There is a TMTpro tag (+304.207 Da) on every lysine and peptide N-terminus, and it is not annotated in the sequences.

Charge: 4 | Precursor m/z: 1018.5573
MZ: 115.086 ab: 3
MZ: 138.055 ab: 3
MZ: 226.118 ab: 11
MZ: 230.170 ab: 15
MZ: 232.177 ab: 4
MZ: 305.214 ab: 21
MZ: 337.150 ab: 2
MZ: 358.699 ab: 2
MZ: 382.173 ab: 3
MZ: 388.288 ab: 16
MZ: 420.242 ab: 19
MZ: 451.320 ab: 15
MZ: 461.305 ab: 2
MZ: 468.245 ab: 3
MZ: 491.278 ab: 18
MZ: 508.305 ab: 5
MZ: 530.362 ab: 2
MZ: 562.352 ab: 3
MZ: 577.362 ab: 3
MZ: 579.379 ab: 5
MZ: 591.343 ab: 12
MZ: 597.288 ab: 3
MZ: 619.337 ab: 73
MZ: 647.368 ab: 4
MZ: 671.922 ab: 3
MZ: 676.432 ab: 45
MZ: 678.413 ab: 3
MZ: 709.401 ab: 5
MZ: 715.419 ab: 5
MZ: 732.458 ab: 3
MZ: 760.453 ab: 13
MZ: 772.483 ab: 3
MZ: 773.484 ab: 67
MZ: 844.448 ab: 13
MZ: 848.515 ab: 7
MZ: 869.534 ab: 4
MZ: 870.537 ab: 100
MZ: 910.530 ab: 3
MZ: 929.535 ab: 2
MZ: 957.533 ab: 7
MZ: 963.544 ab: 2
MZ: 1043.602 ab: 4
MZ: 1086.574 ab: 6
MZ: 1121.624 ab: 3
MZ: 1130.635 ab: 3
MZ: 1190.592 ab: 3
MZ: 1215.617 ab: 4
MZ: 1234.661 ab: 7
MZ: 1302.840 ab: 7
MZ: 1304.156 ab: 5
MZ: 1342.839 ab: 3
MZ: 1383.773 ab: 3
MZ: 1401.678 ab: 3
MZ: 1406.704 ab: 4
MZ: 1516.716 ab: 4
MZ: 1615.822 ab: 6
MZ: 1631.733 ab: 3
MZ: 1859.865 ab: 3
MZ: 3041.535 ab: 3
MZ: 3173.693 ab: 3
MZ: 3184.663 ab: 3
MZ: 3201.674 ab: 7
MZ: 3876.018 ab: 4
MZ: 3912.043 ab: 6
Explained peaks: 451.320: y1 | 579.379: y2 | 676.432: y3 | 773.484: y4 | 870.537: y5 | 1302.840: y6 | 420.242: b1 | 491.278: b2 | 619.337: b3 | 844.448: b5 | 957.533: b6 | 1086.574: b7 | 1215.617: b8 | 1401.678: b10 | 1516.716: b11 | 1631.733: b12 | 3201.674: b20 | 562.352: y2-17 | 3184.663: b20-17 | 591.343: a3 | 929.535: a6 | 3173.693: a20 | 226.118: int QP | 468.245: int PQLE | 530.362: int KP | 597.288: int PQLEE | 305.214: tag ion
Candidate peptides:
#1 DAQPQLEEADDDLDSKLNYKPPPQK (99%)
Mods: only the fixed ones
Elemental formula: C155[13C]28H292N36[15N]8O58
Calculated mass: 4070.1954 Da
Precursor mass error: +1.1 ppm
Matched intensity: 73%
Bond coverage: 16 of 24
Taxon: Mus musculus
Measured neutral mass: 4070.200 Da
Order not shown by the fragments: P4-Q5, A9-D10, L13-Y19

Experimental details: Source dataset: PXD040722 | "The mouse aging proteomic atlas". Organism: Mus musculus. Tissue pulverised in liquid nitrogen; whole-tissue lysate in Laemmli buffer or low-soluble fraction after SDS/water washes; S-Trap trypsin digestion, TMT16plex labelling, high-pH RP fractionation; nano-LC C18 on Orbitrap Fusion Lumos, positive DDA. Sample conditions: strain: C57BL/6J; genotype: wild type; mixed in run: ages 6, 15, 24 and 30 months. Enzyme: trypsin. MS instrument: Orbitrap Fusion Lumos.